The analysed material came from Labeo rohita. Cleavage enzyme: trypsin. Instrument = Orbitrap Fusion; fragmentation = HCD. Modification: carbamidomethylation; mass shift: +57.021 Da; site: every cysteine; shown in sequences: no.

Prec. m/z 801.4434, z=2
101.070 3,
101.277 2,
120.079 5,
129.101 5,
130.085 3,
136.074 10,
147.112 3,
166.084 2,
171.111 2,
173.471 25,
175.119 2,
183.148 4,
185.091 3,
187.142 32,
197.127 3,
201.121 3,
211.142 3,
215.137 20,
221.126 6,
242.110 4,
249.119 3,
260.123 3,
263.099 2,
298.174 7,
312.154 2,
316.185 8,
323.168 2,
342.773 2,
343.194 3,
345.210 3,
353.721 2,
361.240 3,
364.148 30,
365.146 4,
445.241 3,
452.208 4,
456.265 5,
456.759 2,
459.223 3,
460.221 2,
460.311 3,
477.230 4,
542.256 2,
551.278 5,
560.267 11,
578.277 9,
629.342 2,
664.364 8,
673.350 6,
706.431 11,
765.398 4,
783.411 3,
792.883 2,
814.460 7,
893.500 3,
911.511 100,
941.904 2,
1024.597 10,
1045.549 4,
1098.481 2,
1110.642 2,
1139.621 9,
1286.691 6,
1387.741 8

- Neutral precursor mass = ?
  It is 1600.872 Da, since (m/z − 1.00728) × 2 gives that value.

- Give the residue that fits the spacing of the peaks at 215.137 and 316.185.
  With a residue mass of 101.048, threonine (T) matches the gap of 101.048.

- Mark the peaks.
  101.070 Q immonium, 120.079 F immonium, 129.101 y1-H2O, 130.085 y1-NH3, 147.112 y1, 183.148 int IP-CO, 187.142 a2, 197.127 b2-H2O, 211.142 int IP, 215.137 b2, 221.126 int TF-CO, 249.119 int TF, 263.099 int FD, 298.174 b3-H2O, 316.185 b3, 323.168 int PPQ, 361.240 y3, 364.148 int TFD, 445.241 b4-H2O, 452.208 int PPQE, 460.311 y4, 477.230 int ITFD, 551.278 int PPQEV, 560.267 b5-H2O, 578.277 b5, 664.364 int PPQEVL, 673.350 b6-H2O, 814.460 y7, 893.500 y8-H2O, 911.511 y8, 1024.597 y9, 1139.621 y10, 1286.691 y11, 1387.741 y12

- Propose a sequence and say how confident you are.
  TITFDIPPQEVLTK (0.99)

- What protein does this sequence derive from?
  Erythrocyte band 7 integral membrane-like isoform X2 (ROHU_016234, A0A498NKN9), residues 48 to 61.